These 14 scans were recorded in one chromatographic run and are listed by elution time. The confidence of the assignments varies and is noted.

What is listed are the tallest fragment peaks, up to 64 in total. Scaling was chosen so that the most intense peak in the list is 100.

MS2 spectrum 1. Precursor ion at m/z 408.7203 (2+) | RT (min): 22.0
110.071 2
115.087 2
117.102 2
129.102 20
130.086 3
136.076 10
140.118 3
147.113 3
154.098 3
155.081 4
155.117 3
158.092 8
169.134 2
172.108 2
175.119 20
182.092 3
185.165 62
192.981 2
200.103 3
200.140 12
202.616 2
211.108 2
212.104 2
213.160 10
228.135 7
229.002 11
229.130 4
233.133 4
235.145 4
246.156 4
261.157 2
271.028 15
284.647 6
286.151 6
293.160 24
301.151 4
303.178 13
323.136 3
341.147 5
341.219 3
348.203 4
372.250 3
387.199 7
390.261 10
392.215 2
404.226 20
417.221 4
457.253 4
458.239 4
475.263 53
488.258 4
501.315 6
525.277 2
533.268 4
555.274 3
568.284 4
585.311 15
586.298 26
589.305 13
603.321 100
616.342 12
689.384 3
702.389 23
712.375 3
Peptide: NITAAGGGR (prob. 0.99)
Explained intensity: 16%
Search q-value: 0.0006
Protein match: Conserved protein (Rv0523c, O06389)
Species: Mycobacterium tuberculosis
Interpreted peaks: 175.119 (y1 +R), 417.221 (y5), 488.258 (y6 +A), 589.305 (y7 +T), 702.389 (y8 +I), 228.135 (b2 +NI), 158.092 (y1-17), 286.151 (y7-18^2), 211.108 (b2-17), 200.140 (a2)

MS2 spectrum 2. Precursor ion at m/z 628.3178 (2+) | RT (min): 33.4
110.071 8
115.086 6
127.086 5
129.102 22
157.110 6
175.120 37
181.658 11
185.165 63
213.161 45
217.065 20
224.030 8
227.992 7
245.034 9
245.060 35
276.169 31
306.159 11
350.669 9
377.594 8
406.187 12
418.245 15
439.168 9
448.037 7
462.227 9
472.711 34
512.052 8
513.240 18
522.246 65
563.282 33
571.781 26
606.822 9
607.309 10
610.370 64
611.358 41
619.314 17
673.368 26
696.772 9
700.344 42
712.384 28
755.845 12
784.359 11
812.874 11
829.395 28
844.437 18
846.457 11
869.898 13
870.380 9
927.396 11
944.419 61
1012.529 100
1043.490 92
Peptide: LVVDEHTGETR (prob. 0.99)
Explained intensity: 54%
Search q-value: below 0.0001
Protein match: Leucine--tRNA ligase (leuS, P9WFV1)
Species: Mycobacterium tuberculosis
Interpreted peaks: 175.120 (y1 +R), 276.169 (y2 +T), 462.227 (y4 +GE), 563.282 (y5 +T), 700.344 (y6 +H), 350.669 (y6^2), 829.395 (y7 +E), 944.419 (y8 +D), 472.711 (y8^2), 1043.490 (y9 +V), 522.246 (y9^2), 571.781 (y10^2 +V), 213.161 (b2 +LV), 157.110 (y1-18), 406.187 (y7-18^2), 927.396 (y8-17), 513.240 (y9-18^2), 185.165 (a2), 619.314 (p-18^2), 110.071 (imm(H))

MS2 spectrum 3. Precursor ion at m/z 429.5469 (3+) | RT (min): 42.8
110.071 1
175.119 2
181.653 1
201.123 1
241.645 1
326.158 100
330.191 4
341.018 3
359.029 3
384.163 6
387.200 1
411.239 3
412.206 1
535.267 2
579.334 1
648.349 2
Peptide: SNVSNHLSC(cam)LR (prob. 0.90)
Explained intensity: 5%
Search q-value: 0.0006
Protein match: HTH-type transcriptional regulator CmtR (cmtR, P9WMI9)
Species: Mycobacterium tuberculosis
Interpreted peaks: 175.119 (y1 +R), 535.267 (y4 +SC(cam)L), 648.349 (y5 +L), 110.071 (imm(H))

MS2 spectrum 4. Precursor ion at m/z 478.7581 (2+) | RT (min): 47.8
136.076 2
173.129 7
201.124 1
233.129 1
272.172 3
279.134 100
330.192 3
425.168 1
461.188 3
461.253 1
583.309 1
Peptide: YPLYTTAK (prob. 0.60); else none of these (prob. 0.40)
Interpreted peaks: 583.309 (y5), 201.124 (y2-17), 233.129 (a2), 136.076 (imm(Y))

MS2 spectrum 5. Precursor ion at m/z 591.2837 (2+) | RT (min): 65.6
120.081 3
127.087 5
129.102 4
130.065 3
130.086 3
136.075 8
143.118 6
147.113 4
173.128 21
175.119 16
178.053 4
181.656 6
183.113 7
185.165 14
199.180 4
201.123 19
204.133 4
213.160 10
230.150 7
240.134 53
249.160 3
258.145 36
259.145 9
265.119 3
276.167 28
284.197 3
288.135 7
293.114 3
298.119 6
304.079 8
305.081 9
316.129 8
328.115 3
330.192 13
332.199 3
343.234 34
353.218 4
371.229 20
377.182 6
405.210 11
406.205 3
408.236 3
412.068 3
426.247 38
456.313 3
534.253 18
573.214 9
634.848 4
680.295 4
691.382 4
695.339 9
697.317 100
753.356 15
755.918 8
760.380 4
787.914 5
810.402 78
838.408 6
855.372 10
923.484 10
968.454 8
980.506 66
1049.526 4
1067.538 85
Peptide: EWLPDDPPGR (prob. 0.90)
Explained intensity: 11%
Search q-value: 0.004
Protein match: Exopolyphosphatase 1 (ppx1, P9WHV5)
Species: Mycobacterium tuberculosis
Interpreted peaks: 175.119 (y1 +R), 426.247 (y4 +PPG), 753.356 (y7 +PDD), 377.182 (y7^2), 316.129 (b2 +EW), 408.236 (y4-18), 298.119 (b2-18), 288.135 (a2)

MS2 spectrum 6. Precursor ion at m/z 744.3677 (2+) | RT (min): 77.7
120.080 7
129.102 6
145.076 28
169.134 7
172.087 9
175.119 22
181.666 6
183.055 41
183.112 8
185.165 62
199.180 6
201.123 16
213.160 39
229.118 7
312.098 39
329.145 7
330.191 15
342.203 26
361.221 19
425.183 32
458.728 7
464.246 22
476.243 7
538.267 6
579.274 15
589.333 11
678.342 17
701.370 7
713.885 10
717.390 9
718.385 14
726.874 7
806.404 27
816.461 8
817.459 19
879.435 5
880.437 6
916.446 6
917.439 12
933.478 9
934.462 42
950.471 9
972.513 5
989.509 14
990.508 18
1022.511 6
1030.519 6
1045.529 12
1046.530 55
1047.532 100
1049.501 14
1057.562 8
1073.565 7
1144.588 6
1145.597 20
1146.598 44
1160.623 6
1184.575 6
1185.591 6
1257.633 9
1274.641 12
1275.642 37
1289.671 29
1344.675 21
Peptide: GFVYAASTMGVTGAR (prob. 0.90)
Explained intensity: 5%
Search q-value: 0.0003
Protein match: Tryptophan synthase alpha chain (trpA, P9WFY1)
Species: Mycobacterium tuberculosis
Interpreted peaks: 175.119 (y1 +R), 879.435 (y9), 950.471 (y10 +A), 1184.575 (y12 +YA), 538.267 (b5), 120.080 (imm(F))

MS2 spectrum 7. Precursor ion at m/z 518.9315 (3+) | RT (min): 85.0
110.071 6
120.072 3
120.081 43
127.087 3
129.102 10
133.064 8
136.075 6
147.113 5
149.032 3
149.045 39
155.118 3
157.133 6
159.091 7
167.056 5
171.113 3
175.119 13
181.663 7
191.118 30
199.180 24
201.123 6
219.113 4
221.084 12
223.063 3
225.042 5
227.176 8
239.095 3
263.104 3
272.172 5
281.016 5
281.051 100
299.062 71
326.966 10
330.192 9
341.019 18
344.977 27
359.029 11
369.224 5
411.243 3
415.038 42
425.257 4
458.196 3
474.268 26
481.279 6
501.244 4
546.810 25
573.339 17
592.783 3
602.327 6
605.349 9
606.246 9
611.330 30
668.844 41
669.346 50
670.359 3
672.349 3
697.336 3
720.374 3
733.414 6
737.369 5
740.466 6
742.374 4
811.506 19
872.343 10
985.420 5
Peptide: AFDEGWVQPRPPR (prob. 0.99)
Explained intensity: 32%
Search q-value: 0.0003
Protein match: Glutamate synthase [NADPH] small chain (gltD, P9WN19)
Species: Mycobacterium tuberculosis
Interpreted peaks: 175.119 (y1 +R), 272.172 (y2 +P), 369.224 (y3 +P), 425.257 (y7^2), 546.810 (y9^2 +GW), 611.330 (y10^2 +E), 668.844 (y11^2 +D), 742.374 (y12^2 +F), 219.113 (b2 +AF), 605.349 (y5-17), 733.414 (y6-17), 602.327 (y10-18^2), 191.118 (a2), 120.081 (imm(F)), 159.091 (imm(W)), 669.346 (y11^2 13C)
Probable second peptide in the scan: EHPTYEDIVGLER, charge 3, m/z 519.92; its peaks: 474.268 (y4), 573.339 (y5), 872.343 (b7), 985.420 (b8)

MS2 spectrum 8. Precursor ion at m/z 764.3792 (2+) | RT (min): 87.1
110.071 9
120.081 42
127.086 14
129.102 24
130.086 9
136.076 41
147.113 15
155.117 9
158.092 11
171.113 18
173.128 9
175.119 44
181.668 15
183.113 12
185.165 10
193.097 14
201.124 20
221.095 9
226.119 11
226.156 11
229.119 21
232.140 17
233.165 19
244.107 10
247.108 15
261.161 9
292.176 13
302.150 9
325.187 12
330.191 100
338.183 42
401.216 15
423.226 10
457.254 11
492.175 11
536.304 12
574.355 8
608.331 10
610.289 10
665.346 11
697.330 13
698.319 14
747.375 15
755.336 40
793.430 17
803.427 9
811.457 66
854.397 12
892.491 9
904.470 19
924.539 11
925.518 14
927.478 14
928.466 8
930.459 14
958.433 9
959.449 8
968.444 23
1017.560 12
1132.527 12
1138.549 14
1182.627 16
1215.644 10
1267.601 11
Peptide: LFEGLNVGTYSDGR (prob. 0.99)
Explained intensity: 27%
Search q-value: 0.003
Protein match: 2'-acyl-2-O-sulfo-trehalose (hydroxy)phthioceranyltransferase PapA1 (papA1, P9WIK9)
Species: Mycobacterium tuberculosis
Interpreted peaks: 175.119 (y1 +R), 232.140 (y2 +G), 698.319 (y6), 755.336 (y7 +G), 854.397 (y8 +V), 968.444 (y9 +N), 1138.549 (y11 +GL), 1267.601 (y12 +E), 261.161 (b2 +LF), 158.092 (y1-17), 233.165 (a2), 120.081 (imm(F)), 136.076 (imm(Y))

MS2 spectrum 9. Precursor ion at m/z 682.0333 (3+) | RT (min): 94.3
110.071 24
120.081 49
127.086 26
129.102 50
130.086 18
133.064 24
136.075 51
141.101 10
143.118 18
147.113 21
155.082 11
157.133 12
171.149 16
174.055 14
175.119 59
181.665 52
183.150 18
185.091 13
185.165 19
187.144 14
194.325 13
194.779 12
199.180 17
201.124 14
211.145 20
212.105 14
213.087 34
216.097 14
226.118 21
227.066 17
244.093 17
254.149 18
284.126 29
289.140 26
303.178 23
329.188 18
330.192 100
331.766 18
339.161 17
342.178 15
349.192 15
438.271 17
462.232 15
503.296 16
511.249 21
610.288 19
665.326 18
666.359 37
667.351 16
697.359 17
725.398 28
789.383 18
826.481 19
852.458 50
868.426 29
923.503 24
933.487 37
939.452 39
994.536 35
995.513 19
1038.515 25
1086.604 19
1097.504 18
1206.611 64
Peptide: VAGGVAGNVIPDAASVTINYR (prob. 0.90)
Explained intensity: 26%
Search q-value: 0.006
Protein match: Putative succinyl-diaminopimelate desuccinylase DapE (dapE, P9WHS9)
Species: Mycobacterium tuberculosis
Interpreted peaks: 175.119 (y1 +R), 666.359 (y5), 852.458 (y7 +SV), 923.503 (y8 +A), 994.536 (y9 +A), 1206.611 (y11 +PD), 725.398 (b9), 143.118 (a2), 284.126 (int PDA), 342.178 (int VAGN), 136.075 (imm(Y))

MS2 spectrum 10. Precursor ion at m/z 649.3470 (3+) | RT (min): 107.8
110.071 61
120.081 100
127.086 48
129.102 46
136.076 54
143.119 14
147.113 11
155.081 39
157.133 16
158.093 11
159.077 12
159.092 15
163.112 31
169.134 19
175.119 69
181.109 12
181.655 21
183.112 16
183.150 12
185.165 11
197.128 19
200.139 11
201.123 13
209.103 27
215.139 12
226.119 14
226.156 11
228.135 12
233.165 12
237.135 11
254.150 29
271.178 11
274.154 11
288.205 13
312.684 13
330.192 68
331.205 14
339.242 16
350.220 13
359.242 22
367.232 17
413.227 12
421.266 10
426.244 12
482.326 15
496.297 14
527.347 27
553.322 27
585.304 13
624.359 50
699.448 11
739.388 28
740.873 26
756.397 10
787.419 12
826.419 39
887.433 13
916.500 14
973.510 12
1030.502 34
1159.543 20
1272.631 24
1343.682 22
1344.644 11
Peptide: GPVLVHALEGFSDAGHAIR (prob. 0.99)
Explained intensity: 58%
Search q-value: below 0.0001
Protein match: Conserved alanine and leucine rich protein (Rv2714, I6YA29)
Species: Mycobacterium tuberculosis
Interpreted peaks: 175.119 (y1 +R), 288.205 (y2 +I), 359.242 (y3 +A), 496.297 (y4 +H), 553.322 (y5 +G), 624.359 (y6 +A), 312.684 (y6^2), 739.388 (y7 +D), 826.419 (y8 +S), 1030.502 (y10 +GF), 1159.543 (y11 +E), 1272.631 (y12 +L), 1343.682 (y13 +A), 740.873 (y14^2 +H), 155.081 (b2 +GP), 254.150 (b3 +V), 367.232 (b4 +L), 158.093 (y1-17), 271.178 (y2-17), 127.086 (a2), 226.156 (a3), 339.242 (a4), 169.134 (int PV-28), 181.109 (int HA-28), 197.128 (int PV), 209.103 (int HA), 237.135 (int VH), 350.220 (int LVH), 110.071 (imm(H)), 120.081 (imm(F))

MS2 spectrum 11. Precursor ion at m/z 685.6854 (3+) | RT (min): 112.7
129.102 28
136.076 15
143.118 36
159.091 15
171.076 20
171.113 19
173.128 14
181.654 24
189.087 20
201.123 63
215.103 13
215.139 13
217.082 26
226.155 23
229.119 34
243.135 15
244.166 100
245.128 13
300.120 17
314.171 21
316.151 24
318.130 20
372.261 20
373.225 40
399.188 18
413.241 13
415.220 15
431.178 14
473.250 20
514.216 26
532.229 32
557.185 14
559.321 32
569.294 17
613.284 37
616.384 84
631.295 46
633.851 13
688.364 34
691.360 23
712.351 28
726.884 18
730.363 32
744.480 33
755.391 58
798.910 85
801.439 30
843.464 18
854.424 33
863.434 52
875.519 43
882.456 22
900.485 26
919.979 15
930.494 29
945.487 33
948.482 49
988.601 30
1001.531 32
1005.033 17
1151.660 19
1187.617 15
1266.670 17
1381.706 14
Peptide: DLAPVTEAAWAEIELEAAR (prob. 0.90)
Explained intensity: 16%
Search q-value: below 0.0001
Protein match: Type 1 encapsulin shell protein (enc, I6WZG6)
Species: Mycobacterium tuberculosis
Interpreted peaks: 559.321 (y5), 688.364 (y6 +E), 801.439 (y7 +I), 930.494 (y8 +E), 1001.531 (y9 +A), 1187.617 (y10 +W), 229.119 (b2 +DL), 201.123 (a2), 159.091 (imm(W))
Probable second peptide in the scan: TDTVDVVLGLESGADDYIMKPFKPK, charge 4, m/z 685.35; its peaks: 217.082 (b2), 244.166 (y2), 318.130 (b3), 372.261 (y3), 532.229 (b5), 616.384 (y5), 631.295 (b6), 730.363 (b7), 744.480 (y6), 875.519 (y7), 988.601 (y8), 1151.660 (y9)

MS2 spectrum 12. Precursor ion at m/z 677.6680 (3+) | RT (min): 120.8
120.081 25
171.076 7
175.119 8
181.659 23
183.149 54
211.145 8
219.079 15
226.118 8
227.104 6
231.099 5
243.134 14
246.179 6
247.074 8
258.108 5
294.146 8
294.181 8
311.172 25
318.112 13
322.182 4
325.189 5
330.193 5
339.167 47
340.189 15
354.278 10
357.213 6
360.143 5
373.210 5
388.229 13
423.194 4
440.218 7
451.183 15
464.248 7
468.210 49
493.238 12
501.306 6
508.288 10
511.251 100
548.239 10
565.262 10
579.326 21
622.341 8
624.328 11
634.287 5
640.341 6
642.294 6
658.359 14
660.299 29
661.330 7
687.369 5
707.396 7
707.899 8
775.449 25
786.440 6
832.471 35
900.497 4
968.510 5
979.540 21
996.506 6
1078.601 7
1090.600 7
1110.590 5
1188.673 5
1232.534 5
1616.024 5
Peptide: DMALYTEEVFGPVASVFR (prob. 0.99)
Explained intensity: 26%
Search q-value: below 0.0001
Protein match: Succinate-semialdehyde dehydrogenase [NADP(+)] 1 (gabD1, P9WNX9)
Species: Mycobacterium tuberculosis
Interpreted peaks: 175.119 (y1 +R), 322.182 (y2 +F), 508.288 (y4 +SV), 579.326 (y5 +A), 775.449 (y7 +PV), 388.229 (y7^2), 832.471 (y8 +G), 979.540 (y9 +F), 1078.601 (y10 +V), 247.074 (b2 +DM), 318.112 (b3 +A), 219.079 (a2), 325.189 (int GPVA), 357.213 (int VASV), 360.143 (int TEE), 120.081 (imm(F))

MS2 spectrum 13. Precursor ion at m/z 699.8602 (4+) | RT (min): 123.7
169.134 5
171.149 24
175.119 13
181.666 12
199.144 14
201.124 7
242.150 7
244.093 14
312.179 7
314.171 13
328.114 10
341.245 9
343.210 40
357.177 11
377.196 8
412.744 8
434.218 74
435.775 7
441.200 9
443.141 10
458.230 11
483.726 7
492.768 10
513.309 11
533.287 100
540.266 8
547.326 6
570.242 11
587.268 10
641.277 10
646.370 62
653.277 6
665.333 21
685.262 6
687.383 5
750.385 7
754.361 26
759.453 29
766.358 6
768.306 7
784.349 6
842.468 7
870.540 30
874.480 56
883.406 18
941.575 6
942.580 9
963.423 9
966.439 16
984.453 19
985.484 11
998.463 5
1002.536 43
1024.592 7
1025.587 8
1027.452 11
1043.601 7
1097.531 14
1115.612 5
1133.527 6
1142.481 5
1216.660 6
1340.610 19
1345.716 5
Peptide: DGDTLGGVVEAVALGLPVGLGSFTSGDHR (prob. 0.60); else none of these (prob. 0.40)
Interpreted peaks: 175.119 (y1 +R), 312.179 (y2 +H), 963.423 (y9), 1133.527 (y11 +GL), 665.333 (y13^2 +PV), 750.385 (y15^2 +GL)
Probable second peptide in the scan: VVDPDDIETLQDLIVGAMR, charge 3, m/z 700.36; its peaks: 199.144 (b2), 314.171 (b3), 377.196 (y3), 434.218 (y4), 533.287 (y5), 641.277 (b6), 646.370 (y6), 754.361 (b7), 759.453 (y7), 874.480 (y8), 883.406 (b8), 984.453 (b9), 1002.536 (y9), 1097.531 (b10), 1345.716 (y12)

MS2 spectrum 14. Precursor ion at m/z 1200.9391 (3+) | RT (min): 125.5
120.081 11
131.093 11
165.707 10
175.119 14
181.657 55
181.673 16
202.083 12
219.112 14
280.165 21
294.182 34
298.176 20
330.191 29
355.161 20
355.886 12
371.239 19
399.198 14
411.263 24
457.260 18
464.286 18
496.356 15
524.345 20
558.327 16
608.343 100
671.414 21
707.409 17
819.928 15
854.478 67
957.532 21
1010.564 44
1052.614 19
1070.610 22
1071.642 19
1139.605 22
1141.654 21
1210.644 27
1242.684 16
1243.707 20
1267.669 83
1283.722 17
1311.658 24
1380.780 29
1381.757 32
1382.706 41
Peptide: LPVTLFTAGGIATPADAAMM(ox)M(ox)QLGAEGVFVGSGIFK (prob. 0.35); else LPVTLFTAGGIATPADAAM(ox)MM(ox)QLGAEGVFVGSGIFK (prob. 0.35); else LPVTLFTAGGIATPADAAM(ox)M(ox)MQLGAEGVFVGSGIFK (prob. 0.20)
The peaks do not settle the modification site.
Protein match: Pyridoxal 5'-phosphate synthase subunit PdxS (pdxS, P9WII9)
Species: Mycobacterium tuberculosis
Interpreted peaks for the first candidate: 294.182 (y2 +FK), 464.286 (y4 +GI), 608.343 (y6 +GS), 707.409 (y7 +V), 854.478 (y8 +F), 1010.564 (y10 +GV), 1139.605 (y11 +E), 1210.644 (y12 +A), 1267.669 (y13 +G), 411.263 (b4), 524.345 (b5 +L), 671.414 (b6 +F), 957.532 (b10), 1070.610 (b11 +I), 1141.654 (b12 +A), 819.928 (y16-17^2), 1052.614 (b11-18), 202.083 (int GSG), 280.165 (int PVT-18), 298.176 (int PVT), 355.161 (int PADA), 558.327 (int PVTLF), 120.081 (imm(F))

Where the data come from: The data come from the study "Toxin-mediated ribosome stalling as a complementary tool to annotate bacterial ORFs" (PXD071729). Organism: Mycobacterium tuberculosis H37Rv. Peptides were produced with trypsin as the protease. Instrument | Orbitrap Eclipse.